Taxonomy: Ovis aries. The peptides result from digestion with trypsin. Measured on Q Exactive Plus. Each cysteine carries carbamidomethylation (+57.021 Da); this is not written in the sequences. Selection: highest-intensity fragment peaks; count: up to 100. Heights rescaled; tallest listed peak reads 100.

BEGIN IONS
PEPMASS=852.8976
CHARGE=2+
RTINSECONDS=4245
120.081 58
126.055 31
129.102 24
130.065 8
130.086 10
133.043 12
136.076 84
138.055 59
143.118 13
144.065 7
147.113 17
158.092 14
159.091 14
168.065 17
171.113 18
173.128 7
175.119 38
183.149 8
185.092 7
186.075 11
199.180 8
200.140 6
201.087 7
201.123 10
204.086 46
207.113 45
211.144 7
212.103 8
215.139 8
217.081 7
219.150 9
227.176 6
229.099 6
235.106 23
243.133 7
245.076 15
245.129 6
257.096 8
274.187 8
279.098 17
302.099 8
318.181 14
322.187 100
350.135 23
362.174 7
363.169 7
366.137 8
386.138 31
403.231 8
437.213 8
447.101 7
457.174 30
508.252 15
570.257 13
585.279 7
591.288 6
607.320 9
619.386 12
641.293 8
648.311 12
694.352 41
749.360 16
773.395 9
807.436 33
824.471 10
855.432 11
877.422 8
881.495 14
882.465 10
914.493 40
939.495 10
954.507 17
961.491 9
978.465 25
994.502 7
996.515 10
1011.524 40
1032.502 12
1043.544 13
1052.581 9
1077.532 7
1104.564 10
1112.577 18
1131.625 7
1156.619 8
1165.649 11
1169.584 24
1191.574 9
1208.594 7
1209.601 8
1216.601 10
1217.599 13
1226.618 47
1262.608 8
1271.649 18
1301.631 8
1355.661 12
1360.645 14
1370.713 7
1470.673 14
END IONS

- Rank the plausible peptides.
  AYDEGGTGFLSVADFR
Probability: 99%

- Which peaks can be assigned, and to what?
  immonium F at 120.08 | immonium Y at 136.08 | internal VA-28 at 143.12 | y1-17 at 158.09 | internal VA at 171.11 | internal LS-28 at 173.13 | y1 at 175.12 | internal LS at 201.12 | a2 at 207.11 | internal DE-28 at 217.08 | b2 at 235.11 | internal DE at 245.08 | internal YD at 279.10 | internal DEG at 302.10 | internal GFL at 318.18 | y2 at 322.19 | b3 at 350.14 | y3 at 437.21 | y4 at 508.25 | y5 at 607.32 | y6 at 694.35 | y7 at 807.44 | y8 at 954.51 | y9-17 at 994.50 | y9 at 1011.52 | y10 at 1112.58 | y11 at 1169.58 | y12-18 at 1208.59 | y12-18 iso1 at 1209.60 | y12 at 1226.62 | y13 at 1355.66 | y14 at 1470.67